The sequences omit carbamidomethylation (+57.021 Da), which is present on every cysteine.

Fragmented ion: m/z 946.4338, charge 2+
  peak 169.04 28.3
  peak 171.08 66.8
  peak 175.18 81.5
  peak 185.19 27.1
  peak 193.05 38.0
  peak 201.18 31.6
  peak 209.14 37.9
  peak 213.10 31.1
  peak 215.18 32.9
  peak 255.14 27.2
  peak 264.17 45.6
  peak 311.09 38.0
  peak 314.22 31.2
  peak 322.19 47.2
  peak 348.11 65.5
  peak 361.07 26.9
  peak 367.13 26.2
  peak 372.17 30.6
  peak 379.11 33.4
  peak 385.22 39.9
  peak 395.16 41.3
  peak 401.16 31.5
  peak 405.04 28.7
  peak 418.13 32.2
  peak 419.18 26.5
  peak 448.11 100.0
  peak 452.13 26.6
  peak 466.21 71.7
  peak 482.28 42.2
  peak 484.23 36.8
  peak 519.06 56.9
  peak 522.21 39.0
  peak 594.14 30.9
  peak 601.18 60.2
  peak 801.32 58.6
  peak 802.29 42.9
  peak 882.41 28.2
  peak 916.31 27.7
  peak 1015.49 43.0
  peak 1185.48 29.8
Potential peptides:
1) (carb)-GYDSAGLAVVDAEGHMTR, probability 0.90
Calculated mass: 1890.8530 Da
Taxon: Escherichia coli
Fragment annotation:
  peak 169.04 28.3 unknown
  peak 171.08 66.8 unknown
  peak 175.18 81.5 y1
  peak 185.19 27.1 unknown
  peak 193.05 38.0 unknown
  peak 201.18 31.6 unknown
  peak 209.14 37.9 unknown
  peak 213.10 31.1 unknown
  peak 215.18 32.9 unknown
  peak 255.14 27.2 unknown
  peak 264.17 45.6 b2
  peak 311.09 38.0 unknown
  peak 314.22 31.2 unknown
  peak 322.19 47.2 unknown
  peak 348.11 65.5 unknown
  peak 361.07 26.9 b3-H2O
  peak 367.13 26.2 unknown
  peak 372.17 30.6 unknown
  peak 379.11 33.4 b3
  peak 385.22 39.9 unknown
  peak 395.16 41.3 unknown
  peak 401.16 31.5 unknown
  peak 405.04 28.7 unknown
  peak 418.13 32.2 unknown
  peak 419.18 26.5 unknown
  peak 448.11 100.0 b4-H2O
  peak 452.13 26.6 unknown
  peak 466.21 71.7 b4
  peak 482.28 42.2 unknown
  peak 484.23 36.8 unknown
  peak 519.06 56.9 unknown
  peak 522.21 39.0 unknown
  peak 594.14 30.9 b6
  peak 601.18 60.2 y5
  peak 801.32 58.6 y7
  peak 802.29 42.9 unknown
  peak 882.41 28.2 unknown
  peak 916.31 27.7 y8
  peak 1015.49 43.0 y9
  peak 1185.48 29.8 y11

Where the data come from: Sample species: Escherichia coli. Cell pellets were lysed in 8 M urea by sonication, then reduced (TCEP), alkylated (iodoacetamide) and digested with trypsin. Peptides were desalted on C18 and analysed by nanoLC (M-Class, C18) on an Orbitrap Fusion Lumos. Conditions of this sample: material: cells. Proteolysis was carried out with trypsin. Run on Orbitrap Fusion Lumos. Fragment masses are of low resolution, good to about 0.5 m/z.